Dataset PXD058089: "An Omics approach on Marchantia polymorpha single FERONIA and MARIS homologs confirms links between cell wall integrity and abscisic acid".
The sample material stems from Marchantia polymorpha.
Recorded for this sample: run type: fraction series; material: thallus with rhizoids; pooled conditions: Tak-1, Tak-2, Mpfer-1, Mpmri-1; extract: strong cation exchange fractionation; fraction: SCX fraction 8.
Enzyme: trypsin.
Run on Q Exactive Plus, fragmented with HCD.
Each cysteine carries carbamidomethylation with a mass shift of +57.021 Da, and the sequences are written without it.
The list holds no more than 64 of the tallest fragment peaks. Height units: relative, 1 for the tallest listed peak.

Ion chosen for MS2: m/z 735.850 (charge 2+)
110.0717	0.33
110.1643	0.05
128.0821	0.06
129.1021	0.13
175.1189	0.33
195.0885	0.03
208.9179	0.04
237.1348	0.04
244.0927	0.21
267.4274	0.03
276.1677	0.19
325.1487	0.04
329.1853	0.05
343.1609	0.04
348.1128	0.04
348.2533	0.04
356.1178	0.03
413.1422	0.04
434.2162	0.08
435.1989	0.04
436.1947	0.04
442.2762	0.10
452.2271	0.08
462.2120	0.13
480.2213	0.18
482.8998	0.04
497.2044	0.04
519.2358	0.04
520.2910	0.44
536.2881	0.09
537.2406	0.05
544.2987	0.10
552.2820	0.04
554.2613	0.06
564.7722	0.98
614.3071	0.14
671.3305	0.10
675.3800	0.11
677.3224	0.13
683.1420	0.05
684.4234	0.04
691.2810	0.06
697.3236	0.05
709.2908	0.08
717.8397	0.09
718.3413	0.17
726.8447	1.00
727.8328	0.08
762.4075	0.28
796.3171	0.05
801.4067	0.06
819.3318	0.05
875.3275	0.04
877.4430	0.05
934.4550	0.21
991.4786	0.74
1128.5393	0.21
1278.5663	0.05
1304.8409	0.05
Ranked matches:
* ENVHGGDSPSSTKR	confident
Chemical formula: C58H95N21O24 | Calculated mass: 1469.6859 Da | Bonds covered: 9 of 13 | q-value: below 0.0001
Marked peaks: 110.0717 = imm H | 175.1189 = y1 | 195.0885 = internal HG | 237.1348 = internal VH | 244.0927 = b2 | 325.1487 = b3-18 | 343.1609 = b3 | 452.2271 = a4 | 462.2120 = b4-18 | 480.2213 = b4 | 519.2358 = b5-18 | 537.2406 = b5 | 564.7722 = y11^2+ | 614.3071 = y12^2+ | 671.3305 = y13^2+ | 675.3800 = y6 | 691.2810 = b7-18 | 709.2908 = b7 | 726.8447 = prec-18^2+ | 762.4075 = y7 | 796.3171 = b8 | 877.4430 = y8 | 934.4550 = y9 | 991.4786 = y10 | 1128.5393 = y11 | 1278.5663 = b13-18